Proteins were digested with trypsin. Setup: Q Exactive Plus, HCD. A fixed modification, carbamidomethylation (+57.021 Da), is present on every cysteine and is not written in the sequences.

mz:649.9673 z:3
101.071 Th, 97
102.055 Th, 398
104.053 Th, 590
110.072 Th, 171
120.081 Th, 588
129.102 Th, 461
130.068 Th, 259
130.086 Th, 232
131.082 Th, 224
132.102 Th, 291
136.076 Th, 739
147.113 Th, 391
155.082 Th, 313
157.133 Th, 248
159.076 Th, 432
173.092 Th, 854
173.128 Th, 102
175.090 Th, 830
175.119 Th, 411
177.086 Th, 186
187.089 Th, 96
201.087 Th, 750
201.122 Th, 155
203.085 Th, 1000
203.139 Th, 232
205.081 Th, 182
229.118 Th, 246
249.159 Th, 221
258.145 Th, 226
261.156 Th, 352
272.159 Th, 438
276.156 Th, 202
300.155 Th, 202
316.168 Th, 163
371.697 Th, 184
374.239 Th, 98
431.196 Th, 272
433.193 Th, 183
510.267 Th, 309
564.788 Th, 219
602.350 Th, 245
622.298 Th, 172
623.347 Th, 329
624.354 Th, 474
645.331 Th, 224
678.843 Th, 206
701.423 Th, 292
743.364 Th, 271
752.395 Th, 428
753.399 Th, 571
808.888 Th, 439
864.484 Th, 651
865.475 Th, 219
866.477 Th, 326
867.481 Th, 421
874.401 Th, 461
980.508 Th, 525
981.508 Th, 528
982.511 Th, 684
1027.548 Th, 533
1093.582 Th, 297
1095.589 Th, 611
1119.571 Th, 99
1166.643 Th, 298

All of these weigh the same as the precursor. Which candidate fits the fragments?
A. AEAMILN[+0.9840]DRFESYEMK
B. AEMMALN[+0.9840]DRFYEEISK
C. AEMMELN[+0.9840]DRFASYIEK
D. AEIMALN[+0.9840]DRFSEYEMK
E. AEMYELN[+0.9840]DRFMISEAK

Answer: C

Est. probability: 0.98
Annotated peaks: y1 (147.113), y2 (276.156), y9^2 (564.788), y10^2 (622.298), y11^2 (678.843), y12^2 (743.364), y13^2 (808.888), y14^2 (874.401), b2 (201.087), y1-H2O (129.102), y1-NH3 (130.086), y2-H2O (258.145), y2-NH3^2 (130.068), a2 (173.092), E immonium (102.055), M immonium (104.053), F immonium (120.081), Y immonium (136.076)